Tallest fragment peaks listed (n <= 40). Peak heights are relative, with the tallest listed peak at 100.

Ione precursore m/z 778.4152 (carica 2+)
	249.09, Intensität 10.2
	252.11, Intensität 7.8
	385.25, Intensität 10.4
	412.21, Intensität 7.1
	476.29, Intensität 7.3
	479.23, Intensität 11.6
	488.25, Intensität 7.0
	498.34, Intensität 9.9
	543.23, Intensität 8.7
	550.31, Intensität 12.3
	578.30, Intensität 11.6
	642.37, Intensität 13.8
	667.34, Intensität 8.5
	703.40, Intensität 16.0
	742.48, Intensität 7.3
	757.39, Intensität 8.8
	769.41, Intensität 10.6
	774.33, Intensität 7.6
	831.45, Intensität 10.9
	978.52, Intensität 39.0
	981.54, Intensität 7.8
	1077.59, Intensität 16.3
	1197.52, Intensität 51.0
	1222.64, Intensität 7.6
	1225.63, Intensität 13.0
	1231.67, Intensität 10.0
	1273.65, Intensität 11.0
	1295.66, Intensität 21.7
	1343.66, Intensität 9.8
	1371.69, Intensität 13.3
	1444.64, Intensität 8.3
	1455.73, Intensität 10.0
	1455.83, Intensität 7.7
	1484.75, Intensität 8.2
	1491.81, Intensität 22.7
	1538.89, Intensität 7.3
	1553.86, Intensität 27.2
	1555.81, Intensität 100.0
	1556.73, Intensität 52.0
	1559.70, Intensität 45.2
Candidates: {"FLAM[Oxidation]VFQDLLTNK": "probable, 90%"}
Modifications: oxidation on M4
Chemical formula: C72H114N16O20S
Precursor error: +2.7 ppm
Explained intensity: 38%
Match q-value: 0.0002
Protein: Integrator complex subunit 1 (Ints1, Q6P4S8)
Organism: Mus musculus
Residues the ladder does not order: F1-M4, D8-T11, N12-K13
Fragment assignments: precursor 1555.81, y8 978.52, b11 1295.66, y9 1077.59, y6 703.40, a5 550.31, b5 578.30, b4 479.23, y7 831.45, precursor-H2O^2 769.41, y11-CH4SO 1231.67

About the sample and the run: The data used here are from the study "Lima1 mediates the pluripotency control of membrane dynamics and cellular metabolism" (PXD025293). The sample under study is from Mus musculus. Experimental condition: treatment: proximity-dependent biotinylation of Lima1 interactors; extract: anti-biotin antibody enrichment of biotinylated peptides. Digestion enzyme: trypsin. Analysis was carried out on timsTOF Pro. Fragment peaks have been charge-reduced to 1+ wherever their charge could be determined.